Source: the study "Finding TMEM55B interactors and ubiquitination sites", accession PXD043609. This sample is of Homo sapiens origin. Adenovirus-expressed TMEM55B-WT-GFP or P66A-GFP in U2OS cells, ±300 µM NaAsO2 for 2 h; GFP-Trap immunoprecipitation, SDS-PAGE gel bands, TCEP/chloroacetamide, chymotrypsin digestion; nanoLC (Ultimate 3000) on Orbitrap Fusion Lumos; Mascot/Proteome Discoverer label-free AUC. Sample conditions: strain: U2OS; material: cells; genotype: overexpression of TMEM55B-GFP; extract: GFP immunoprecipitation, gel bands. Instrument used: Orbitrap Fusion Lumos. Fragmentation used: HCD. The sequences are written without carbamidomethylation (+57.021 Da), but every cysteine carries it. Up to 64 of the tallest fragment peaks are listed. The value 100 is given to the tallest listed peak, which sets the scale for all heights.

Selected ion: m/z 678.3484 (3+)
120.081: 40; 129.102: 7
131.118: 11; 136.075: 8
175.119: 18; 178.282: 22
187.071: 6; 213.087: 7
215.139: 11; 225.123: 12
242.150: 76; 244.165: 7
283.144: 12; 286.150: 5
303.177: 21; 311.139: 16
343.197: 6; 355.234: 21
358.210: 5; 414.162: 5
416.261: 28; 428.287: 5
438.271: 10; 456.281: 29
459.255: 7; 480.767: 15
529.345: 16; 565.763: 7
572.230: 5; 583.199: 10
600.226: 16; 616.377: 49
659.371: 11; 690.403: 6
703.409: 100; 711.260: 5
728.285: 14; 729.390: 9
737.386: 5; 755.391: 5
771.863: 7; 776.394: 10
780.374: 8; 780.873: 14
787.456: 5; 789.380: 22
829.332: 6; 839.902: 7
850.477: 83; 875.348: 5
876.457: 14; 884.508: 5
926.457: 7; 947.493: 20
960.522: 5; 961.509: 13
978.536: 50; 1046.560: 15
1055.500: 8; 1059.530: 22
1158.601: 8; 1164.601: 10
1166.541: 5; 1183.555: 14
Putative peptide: LQITPDSNGEQFSSLIQR
Match confidence: near certain, 99%
Precursor neutral mass: 2032.023 Da
Peaks accounted for: immonium F at 120.081 | y1 at 175.119 | int(GE) at 187.071 | int(PD) at 213.087 | int(IT) at 215.139 | b2-NH3 at 225.123 | b2 at 242.150 | y2-NH3 at 286.150 | y2 at 303.177 | int(QIT) at 343.197 | b3 at 355.234 | int(PDSN) at 414.162 | y3 at 416.261 | a4 at 428.287 | b4-H2O at 438.271 | b4 at 456.281 | y8-H2O++ at 480.767 | y4 at 529.345 | int(PDSNGE) at 600.226 | y5 at 616.377 | y6 at 703.409 | b7-H2O at 737.386 | b7 at 755.391 | y14-H2O++ at 780.374 | y14-NH3++ at 780.873 | y14++ at 789.380 | y15++ at 839.902 | y7 at 850.477 | b9 at 926.457 | y8-H2O at 960.522 | y8-NH3 at 961.509 | y8 at 978.536 | b10 at 1055.500 | y10 at 1164.601 | b11-NH3 at 1166.541 | b11 at 1183.555